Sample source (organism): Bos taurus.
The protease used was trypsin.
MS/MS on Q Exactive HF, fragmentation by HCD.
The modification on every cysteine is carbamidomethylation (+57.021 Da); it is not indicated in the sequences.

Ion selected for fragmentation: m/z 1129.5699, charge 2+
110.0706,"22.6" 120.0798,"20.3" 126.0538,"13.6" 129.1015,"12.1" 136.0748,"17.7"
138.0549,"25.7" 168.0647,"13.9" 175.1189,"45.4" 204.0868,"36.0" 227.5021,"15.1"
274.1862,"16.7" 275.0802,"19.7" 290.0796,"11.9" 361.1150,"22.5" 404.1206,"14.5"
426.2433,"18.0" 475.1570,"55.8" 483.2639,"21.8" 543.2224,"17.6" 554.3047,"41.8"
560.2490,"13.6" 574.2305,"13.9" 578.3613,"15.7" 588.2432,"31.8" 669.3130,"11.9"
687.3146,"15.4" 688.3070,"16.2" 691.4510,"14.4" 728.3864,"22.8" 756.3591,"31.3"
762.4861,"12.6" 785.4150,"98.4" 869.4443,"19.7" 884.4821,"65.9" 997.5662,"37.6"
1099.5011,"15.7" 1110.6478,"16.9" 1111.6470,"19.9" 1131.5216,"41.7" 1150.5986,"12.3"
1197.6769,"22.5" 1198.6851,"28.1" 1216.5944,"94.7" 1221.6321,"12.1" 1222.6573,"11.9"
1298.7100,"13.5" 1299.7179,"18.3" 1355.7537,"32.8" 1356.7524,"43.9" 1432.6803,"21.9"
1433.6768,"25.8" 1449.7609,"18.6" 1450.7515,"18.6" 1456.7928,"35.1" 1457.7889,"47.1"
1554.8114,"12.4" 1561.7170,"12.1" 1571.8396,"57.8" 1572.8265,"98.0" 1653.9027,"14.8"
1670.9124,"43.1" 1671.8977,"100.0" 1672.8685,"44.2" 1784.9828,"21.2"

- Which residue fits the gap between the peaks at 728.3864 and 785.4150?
  Delta = 57.0286; match: glycine (G) (residue mass 57.0215).

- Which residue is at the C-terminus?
  The residue is arginine (R).

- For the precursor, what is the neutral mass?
  M = (m/z − 1.00728) × 2 = 2257.125 Da.

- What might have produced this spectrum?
  GGCEAIVDTGTSLIVGPVEEVR (firm)

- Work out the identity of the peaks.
  m/z 175.1189: y1
m/z 274.1862: y2
m/z 728.3864: y6
m/z 785.4150: y7
m/z 884.4821: y8
m/z 997.5662: y9
m/z 1110.6478: y10
m/z 1197.6769: y11
m/z 1298.7100: y12
m/z 1355.7537: y13
m/z 1456.7928: y14
m/z 1571.8396: y15
m/z 1670.9124: y16
m/z 275.0802: b3
m/z 404.1206: b4
m/z 475.1570: b5
m/z 588.2432: b6
m/z 687.3146: b7
m/z 1554.8114: y15-NH3
m/z 669.3130: b7-H2O
m/z 560.2490: a6
m/z 361.1150: int CEA
m/z 1111.6470: y10 isotope
m/z 1198.6851: y11 isotope
m/z 1299.7179: y12 isotope
m/z 1356.7524: y13 isotope
m/z 1457.7889: y14 isotope
Looks chimeric with: ILHTLLASGEDALDFTQESEPSYISDAGPPGR (3+, m/z 1129.55): y4 426.2433, y5 483.2639, y6 554.3047, b5 578.3613, b6 691.4510, y8 756.3591, b7 762.4861, y9 869.4443, y12 1216.5944, b14 1449.7609, y15 1561.7170